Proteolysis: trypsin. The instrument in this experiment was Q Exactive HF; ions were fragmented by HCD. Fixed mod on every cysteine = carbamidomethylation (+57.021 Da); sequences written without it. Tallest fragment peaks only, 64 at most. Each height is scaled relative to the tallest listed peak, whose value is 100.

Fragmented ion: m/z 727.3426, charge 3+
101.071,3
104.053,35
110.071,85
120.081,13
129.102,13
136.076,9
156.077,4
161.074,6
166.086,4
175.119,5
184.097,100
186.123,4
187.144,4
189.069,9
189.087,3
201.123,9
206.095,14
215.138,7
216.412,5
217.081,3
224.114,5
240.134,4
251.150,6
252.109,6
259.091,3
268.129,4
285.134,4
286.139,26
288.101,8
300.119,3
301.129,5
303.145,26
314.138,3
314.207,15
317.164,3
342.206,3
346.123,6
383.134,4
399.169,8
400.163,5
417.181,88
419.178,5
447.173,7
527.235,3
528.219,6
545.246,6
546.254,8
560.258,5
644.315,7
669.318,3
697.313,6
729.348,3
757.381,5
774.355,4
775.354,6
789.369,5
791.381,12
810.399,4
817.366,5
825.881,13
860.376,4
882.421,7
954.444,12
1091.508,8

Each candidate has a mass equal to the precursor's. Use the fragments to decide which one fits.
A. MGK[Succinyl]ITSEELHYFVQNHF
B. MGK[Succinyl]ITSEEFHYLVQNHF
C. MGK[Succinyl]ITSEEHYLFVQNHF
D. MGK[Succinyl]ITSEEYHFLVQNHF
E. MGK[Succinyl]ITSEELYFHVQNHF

MGK[Succinyl]ITSEELHYFVQNHF, choice A. b and y ions with a match: 13 for A, 9 for B, 10 for C, 9 for D and 11 for E.

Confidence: 0.90
Annotation: y1 = 166.086 | y2 = 303.145 | y4 = 545.246 | y5 = 644.315 | y6 = 791.381 | y7 = 954.444 | y8 = 1091.508 | y8++ = 546.254 | y12++ = 775.354 | y13++ = 825.881 | b2 = 189.069 | b3 = 417.181 | b14++ = 882.421 | y2-H2O = 285.134 | y3-NH3 = 400.163 | y4-H2O = 527.235 | y4-NH3 = 528.219 | y6-NH3 = 774.355 | y13-NH3++ = 817.366 | b3-H2O = 399.169 | a2 = 161.074 | internal-IT-CO = 187.144 | internal-TS = 189.087 | internal-IT = 215.138 | internal-SE = 217.081 | internal-NH-CO = 224.114 | internal-LH = 251.150 | internal-NH = 252.109 | internal-EE = 259.091 | internal-GK[Succinyl] = 286.139 | internal-HY = 301.129 | internal-SEE = 346.123 | internal-TSEE = 447.173 | imm Q = 101.071 | imm M = 104.053 | imm H = 110.071 | imm F = 120.081 | imm Y = 136.076